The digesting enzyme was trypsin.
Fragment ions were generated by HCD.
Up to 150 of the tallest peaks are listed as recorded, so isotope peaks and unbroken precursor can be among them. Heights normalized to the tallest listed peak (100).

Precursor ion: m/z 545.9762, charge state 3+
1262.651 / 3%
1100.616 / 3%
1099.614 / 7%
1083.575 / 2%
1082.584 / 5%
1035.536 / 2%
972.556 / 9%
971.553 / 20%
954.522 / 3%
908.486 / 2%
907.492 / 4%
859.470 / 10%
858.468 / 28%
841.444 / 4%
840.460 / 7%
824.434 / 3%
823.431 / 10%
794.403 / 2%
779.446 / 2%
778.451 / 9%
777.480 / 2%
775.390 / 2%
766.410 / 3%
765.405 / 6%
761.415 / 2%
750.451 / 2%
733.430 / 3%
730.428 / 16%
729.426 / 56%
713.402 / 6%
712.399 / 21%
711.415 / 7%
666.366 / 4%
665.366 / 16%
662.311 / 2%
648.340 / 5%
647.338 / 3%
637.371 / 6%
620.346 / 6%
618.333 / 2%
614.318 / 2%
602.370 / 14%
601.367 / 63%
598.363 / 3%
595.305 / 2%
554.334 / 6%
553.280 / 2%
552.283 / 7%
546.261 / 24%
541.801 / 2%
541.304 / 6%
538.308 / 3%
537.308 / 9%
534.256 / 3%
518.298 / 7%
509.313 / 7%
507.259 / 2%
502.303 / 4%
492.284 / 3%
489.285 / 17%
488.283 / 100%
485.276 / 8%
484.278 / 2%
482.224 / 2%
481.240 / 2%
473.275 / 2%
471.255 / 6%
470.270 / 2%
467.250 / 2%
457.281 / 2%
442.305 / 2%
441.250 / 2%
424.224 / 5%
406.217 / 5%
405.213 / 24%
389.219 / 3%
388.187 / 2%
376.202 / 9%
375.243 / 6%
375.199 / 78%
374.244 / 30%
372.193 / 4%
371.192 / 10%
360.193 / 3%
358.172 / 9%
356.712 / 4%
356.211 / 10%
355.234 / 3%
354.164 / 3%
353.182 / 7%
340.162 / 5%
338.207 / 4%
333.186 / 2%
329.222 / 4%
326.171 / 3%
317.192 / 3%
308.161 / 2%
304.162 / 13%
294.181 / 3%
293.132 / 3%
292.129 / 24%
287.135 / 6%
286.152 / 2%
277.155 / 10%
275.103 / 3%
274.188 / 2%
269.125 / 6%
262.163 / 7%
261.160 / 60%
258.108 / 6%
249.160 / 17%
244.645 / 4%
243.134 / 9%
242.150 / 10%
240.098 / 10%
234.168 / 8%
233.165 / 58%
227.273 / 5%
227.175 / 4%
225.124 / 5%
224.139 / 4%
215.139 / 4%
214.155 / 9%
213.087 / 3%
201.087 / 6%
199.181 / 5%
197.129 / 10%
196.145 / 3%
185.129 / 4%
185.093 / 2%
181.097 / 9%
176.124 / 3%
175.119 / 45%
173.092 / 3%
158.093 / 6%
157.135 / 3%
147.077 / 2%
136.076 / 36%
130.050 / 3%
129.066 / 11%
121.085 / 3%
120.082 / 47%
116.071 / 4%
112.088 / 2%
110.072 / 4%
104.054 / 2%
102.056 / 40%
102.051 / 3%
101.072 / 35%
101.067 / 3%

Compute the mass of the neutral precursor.
The value is 1634.907 Da, the product of (m/z − 1.00728) and 3.

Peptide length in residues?
13 residues long.

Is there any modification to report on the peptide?
None to report.

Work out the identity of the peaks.
488.283  y4
375.199  y3
601.367  y5
261.160  b2
233.165  a2
729.426  y6
120.082  imm(F)
175.119  y1
102.056  imm(E)
136.076  imm(Y)
101.072  imm(Q)
374.244  b3
858.468  y7
292.129  internal-YQ
405.213  internal-LYQ
712.399  y6-NH3
971.553  y8
489.285  y4 iso1
249.160  internal-LY-CO
665.366  b5
730.428  y6 iso1
602.370  y5 iso1
304.162  y2
277.155  internal-LY
356.211  y6-H2O^2+
859.470  y7 iso1
371.192  internal-QLE
242.150  internal-QL
240.098  internal-EQ-H2O
537.308  b4
972.556  y8 iso1
214.155  internal-QL-CO
376.202  y3 iso1
243.134  internal-LE
778.451  b6
358.172  y3-NH3
234.168  a2 iso1
353.182  internal-QLE-H2O
262.163  b2 iso1
518.298  internal-LYQL
509.313  a4
552.283  internal-FLYQ
1099.614  y9
840.460  y7-H2O
711.415  y6-H2O
287.135  y2-NH3
637.371  a5
201.087  internal-AE
471.255  y4-NH3
158.093  y1-NH3
541.304  y9-H2O^2+
258.108  internal-EQ
713.402  y6-NH3 iso1
199.181  internal-LL-CO
648.340  b5-NH3
225.124  internal-LE-H2O
424.224  internal-FLY
1082.584  y9-NH3
406.217  internal-LYQ iso1
907.492  b7
215.139  internal-LE-CO
227.175  internal-LL
666.366  b5 iso1
841.444  y7-NH3
185.129  internal-LA
372.193  internal-QLE iso1
244.645  y4^2+
356.712  y6-H2O^2+ iso1
355.234  internal-QLL
534.256  internal-YQLE
1100.616  y9 iso1
173.092  internal-AE-CO
121.085  imm(F) iso1
293.132  internal-YQ iso1
954.522  y8-NH3
538.308  b4 iso1
176.124  y1 iso1
157.135  internal-LA-CO
484.278  internal-LEQL
112.088  imm(R-NH3)
541.801  y9-H2O^2+ iso1
470.270  y4-H2O
286.152  y2-H2O
750.451  a6

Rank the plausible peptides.
LFLYQLEQLLAER [99%]

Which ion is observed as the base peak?
Assignment for m/z 488.283: y4, i.e. the last 4 residues (LAER), charge 1+.

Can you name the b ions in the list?
b2, b3, b4, b5, b6 and b7.

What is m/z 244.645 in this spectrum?
m/z 244.645 corresponds to y4^2+, i.e. the last 4 residues (LAER), charge 2+.

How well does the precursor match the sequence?
The m/z calculates to 545.9750, so the error is +2.2 ppm.